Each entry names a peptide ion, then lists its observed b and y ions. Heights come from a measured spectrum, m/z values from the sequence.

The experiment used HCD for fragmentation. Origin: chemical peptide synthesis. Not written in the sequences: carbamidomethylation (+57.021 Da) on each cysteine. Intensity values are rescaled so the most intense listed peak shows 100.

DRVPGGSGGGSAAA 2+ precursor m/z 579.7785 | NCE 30
998.465:100 "b12"
464.218:81 "b11²⁺"
499.736:81 "b12²⁺"
161.092:77 "y2"
371.204:70 "b3"
927.428:48 "b11"
788.353:33 "y11"
840.396:32 "b10"
392.191:26 "b9²⁺"
535.255:26 "b13²⁺"
420.702:25 "b10²⁺"
272.135:23 "b2"
783.374:17 "b9"
726.353:12 "b8"
232.129:10 "y3"
525.278:10 "b5"

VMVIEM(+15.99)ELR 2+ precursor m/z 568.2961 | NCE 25
905.476:100 "y7"
806.408:78 "y6"
231.116:75 "b2"
693.324:50 "y5"
330.185:33 "b3"
453.242:26 "y7²⁺"
518.762:11 "y8²⁺"
564.281:11 "y4"
1036.517:9 "y8"
175.119:5 "y1"
403.707:5 "y6²⁺"
443.269:5 "b4"
288.203:4 "y2"
417.246:3 "y3"
572.311:2 "b5"
848.389:2 "b7"
961.473:1 "b8"

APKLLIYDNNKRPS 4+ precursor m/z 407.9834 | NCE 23
497.241:100 "y8²⁺"
519.963:69 "y13³⁺"
553.783:31 "y9²⁺"
523.360:27 "b5"
415.709:12 "y7²⁺"
410.276:8 "b4"
666.867:8 "y11²⁺"
487.612:7 "y12³⁺"
358.196:6 "y6²⁺"
331.830:5 "y8³⁺"
369.524:5 "y9³⁺"
610.325:4 "y10²⁺"
262.184:3 "b5²⁺"
203.103:2 "y2"
318.726:2 "b6²⁺"
359.204:2 "y3"
636.444:2 "b6"
297.192:1 "b3"
487.299:1 "y4"
730.915:1 "y12²⁺"

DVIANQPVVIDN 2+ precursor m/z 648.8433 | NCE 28
641.325:100 "b6"
133.061:97 "y1"
248.088:73 "y2"
936.515:70 "b9"
215.103:57 "b2"
328.187:57 "b3"
361.172:53 "y3"
656.361:44 "y6"
399.224:36 "b4"
1164.626:33 "b11"
837.446:31 "b8"
460.240:24 "y4"
1049.599:19 "b10"
513.267:17 "b5"
898.463:14 "y8"
738.378:10 "b7"
784.420:9 "y7"

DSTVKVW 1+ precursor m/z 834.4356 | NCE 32
630.346:100 "b6"
304.114:48 "b3"
403.182:48 "b4"
432.261:39 "y3"
304.166:10 "y2"
205.097:9 "y1"
203.066:4 "b2"

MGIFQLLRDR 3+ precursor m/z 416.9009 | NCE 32
559.331:100 "y4"
474.275:41 "y7²⁺"
175.119:22 "y1"
530.817:16 "y8²⁺"
189.069:6 "b2"
400.741:6 "y6²⁺"
290.146:3 "y2"
336.711:2 "y5²⁺"
446.247:1 "y3"
672.415:1 "y5"

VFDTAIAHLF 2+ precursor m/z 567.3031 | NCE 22
887.462:100 "y8"
247.144:62 "b2"
600.350:30 "y5"
362.171:24 "b3"
772.435:24 "y7"
487.266:22 "y4"
671.388:22 "y6"
1034.531:16 "y9"
534.256:14 "b5"
463.219:12 "b4"
416.229:10 "y3"
517.769:9 "y9²⁺"
647.340:6 "b6"
166.086:5 "y1"
484.764:5 "b9²⁺"
855.436:5 "b8"
279.170:4 "y2"
428.222:3 "b8²⁺"
968.520:3 "b9"
718.377:2 "b7"

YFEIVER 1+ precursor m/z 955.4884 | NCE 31
440.182:100 "b3"
175.119:88 "y1"
311.139:50 "b2"
516.314:46 "y4"
553.266:27 "b4"
403.230:8 "y3"
652.334:8 "b5"

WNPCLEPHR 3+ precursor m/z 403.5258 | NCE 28
409.231:100 "y3"
454.724:85 "y7²⁺"
651.357:44 "y5"
811.388:34 "y6"
538.273:26 "y4"
175.119:18 "y1"
205.119:18 "y3²⁺"
301.130:13 "b2"
406.198:12 "y6²⁺"
398.182:10 "b3"
312.178:8 "y2"
511.745:4 "y8²⁺"
558.213:4 "b4"
671.297:2 "b5"
326.182:1 "y5²⁺"

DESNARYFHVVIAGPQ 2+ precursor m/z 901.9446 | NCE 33
244.129:100 "y2"
560.744:80 "b9²⁺"
610.278:49 "b10²⁺"
301.151:42 "y3"
659.812:26 "b11²⁺"
372.188:16 "y4"
147.076:14 "y1"
983.422:10 "b8"
485.272:6 "y5"
1120.481:6 "b9"
716.354:5 "b12²⁺"
1219.549:3 "b10"
1318.617:3 "b11"
245.077:2 "b2"
584.340:2 "y6"
673.290:2 "b6"
751.873:2 "b13²⁺"
836.353:2 "b7"

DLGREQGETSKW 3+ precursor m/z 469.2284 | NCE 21
589.283:100 "y10²⁺"
229.118:12 "b2"
521.272:8 "y4"
707.336:4 "y6"
350.175:2 "b6²⁺"
420.224:2 "y3"
443.207:2 "b8²⁺"
205.097:1 "y1"
378.685:1 "b7²⁺"
560.773:1 "y9²⁺"
571.283:1 "b5"
650.314:1 "y5"
699.342:1 "b6"